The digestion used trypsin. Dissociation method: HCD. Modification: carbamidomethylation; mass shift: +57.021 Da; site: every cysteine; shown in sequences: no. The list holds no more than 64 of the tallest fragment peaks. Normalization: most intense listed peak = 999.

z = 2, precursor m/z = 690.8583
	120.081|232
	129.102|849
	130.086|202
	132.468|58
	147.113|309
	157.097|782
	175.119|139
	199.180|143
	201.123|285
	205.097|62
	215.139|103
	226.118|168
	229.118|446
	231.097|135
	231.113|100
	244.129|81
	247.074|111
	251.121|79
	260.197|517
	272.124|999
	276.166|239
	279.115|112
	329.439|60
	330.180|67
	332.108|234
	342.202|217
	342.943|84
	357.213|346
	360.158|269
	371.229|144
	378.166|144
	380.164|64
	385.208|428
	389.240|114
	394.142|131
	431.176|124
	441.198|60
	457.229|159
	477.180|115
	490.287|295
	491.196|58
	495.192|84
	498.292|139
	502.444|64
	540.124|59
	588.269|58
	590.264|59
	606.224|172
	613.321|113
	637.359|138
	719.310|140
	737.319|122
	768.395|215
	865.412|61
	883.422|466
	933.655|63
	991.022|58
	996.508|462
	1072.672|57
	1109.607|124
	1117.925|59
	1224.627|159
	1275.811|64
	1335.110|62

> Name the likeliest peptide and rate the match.
[Carbamyl]-LDILDMFTEIK (high, 99%)

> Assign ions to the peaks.
272.124: b2; 129.102: a1; 157.097: b1; 260.197: y2; 883.422: y7; 996.508: y8; 229.118: internal DI; 385.208: b3; 357.213: a3; 147.113: y1; 490.287: y4; 201.123: internal DI-CO; 360.158: internal LDM; 120.081: immonium F; 342.202: internal DIL; 768.395: y6; 130.086: y1-NH3; 1224.627: y10; 457.229: internal DILD; 378.166: internal FTE; 371.229: y3-H2O; 498.292: b4; 637.359: y5; 231.097: internal TE; 394.142: internal DMF; 389.240: y3; 613.321: b5; 279.115: internal MF; 247.074: internal DM; 495.192: internal DMFT; 244.129: a2; 251.121: internal MF-CO; 380.164: internal MFT; 865.412: y7-H2O

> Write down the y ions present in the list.
y1, y2, y3, y4, y5, y6, y7, y8 and y10.

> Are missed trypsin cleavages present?
It has none.

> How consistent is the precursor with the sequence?
m/z (calc) = 690.8576; error = +1.0 ppm.